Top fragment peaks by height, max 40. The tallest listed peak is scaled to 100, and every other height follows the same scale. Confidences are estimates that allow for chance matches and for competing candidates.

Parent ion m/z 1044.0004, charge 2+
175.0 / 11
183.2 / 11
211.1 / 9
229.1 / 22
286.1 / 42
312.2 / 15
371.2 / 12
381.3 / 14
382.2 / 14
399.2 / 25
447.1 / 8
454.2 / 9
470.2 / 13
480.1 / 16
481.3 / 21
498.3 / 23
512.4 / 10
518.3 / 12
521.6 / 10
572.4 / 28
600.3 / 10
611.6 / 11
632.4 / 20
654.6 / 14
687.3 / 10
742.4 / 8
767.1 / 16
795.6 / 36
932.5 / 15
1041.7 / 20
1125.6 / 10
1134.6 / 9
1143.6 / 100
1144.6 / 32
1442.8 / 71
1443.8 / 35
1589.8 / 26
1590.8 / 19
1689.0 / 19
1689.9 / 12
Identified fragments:
175.0: y1
632.4: y5
932.5: y9
1143.6: y12
572.4: y12^2
1442.8: y15
1589.8: y16
795.6: y16^2
1689.0: y17
229.1: b2
286.1: b3
399.2: b4
498.3: b5
742.4: b7
1041.7: b10
1125.6: y12-H2O
211.1: b2-H2O
381.3: b4-H2O
382.2: b4-NH3
480.1: b5-H2O
481.3: b5-NH3
371.2: a4
470.2: a5
1144.6: y12 13C
1443.8: y15 13C
1590.8: y16 13C
1689.9: y17 13C
ID: NNGIVFPSDPGGGAGDSAWIR (prob. 0.99)
Molecular formula: C91H135N27O30
Mass error: -0.3 ppm
Explained intensity: 82%
Taxon: Ruminiclostridium cellulolyticum
Neutral mass: 2085.986 Da
Order not fixed by the main ion series: S8-D9, G13-D16, S17-I20

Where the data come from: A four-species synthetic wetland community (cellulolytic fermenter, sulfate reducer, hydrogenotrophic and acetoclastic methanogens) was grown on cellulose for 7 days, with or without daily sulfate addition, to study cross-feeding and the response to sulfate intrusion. Recorded for this sample: organism: Ruminiclostridium cellulolyticum + Desulfovibrio vulgaris + Methanospirillum hungatei + Methanosaeta concilii; strain: H10 + Hildenborough + JF-1 + GP6; material: cells (quad-culture cell pellet); medium: modified VM medium with 10 g/L cellulose. The sample was digested using trypsin. Acquisition: HCD on LTQ Orbitrap Elite. Fragment tolerance: 0.5 m/z.